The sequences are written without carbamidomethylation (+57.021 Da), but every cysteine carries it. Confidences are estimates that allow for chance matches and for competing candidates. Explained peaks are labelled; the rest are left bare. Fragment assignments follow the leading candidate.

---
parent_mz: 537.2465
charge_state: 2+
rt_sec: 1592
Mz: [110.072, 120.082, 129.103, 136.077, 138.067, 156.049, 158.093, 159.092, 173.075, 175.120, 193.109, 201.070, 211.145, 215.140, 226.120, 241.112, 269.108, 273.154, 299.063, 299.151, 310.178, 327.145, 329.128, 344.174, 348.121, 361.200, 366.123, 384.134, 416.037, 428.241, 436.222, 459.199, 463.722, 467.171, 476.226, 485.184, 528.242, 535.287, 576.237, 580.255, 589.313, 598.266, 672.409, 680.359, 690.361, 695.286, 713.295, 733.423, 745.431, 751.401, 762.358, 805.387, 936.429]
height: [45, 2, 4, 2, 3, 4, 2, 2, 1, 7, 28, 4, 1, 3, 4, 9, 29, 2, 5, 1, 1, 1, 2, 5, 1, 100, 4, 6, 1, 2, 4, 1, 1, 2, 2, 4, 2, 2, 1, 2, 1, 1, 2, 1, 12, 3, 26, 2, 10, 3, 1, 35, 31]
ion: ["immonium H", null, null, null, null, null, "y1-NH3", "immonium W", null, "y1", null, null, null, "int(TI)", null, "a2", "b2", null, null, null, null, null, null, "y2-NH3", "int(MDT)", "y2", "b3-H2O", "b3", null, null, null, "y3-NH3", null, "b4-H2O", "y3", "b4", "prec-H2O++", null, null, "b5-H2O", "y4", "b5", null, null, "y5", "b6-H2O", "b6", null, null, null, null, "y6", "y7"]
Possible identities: {"HMDTIDWR": "almost certain, 99%"}
Molecular formula: C46H68N14O14S | Error: +2.3 ppm | Source protein: Receptor tyrosine-protein kinase erbB-3 (ERBB3, P21860) | Species: Homo sapiens | Neutral mass: 1072.478 Da

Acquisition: Organism of origin: Homo sapiens. The data were collected using HCD fragmentation.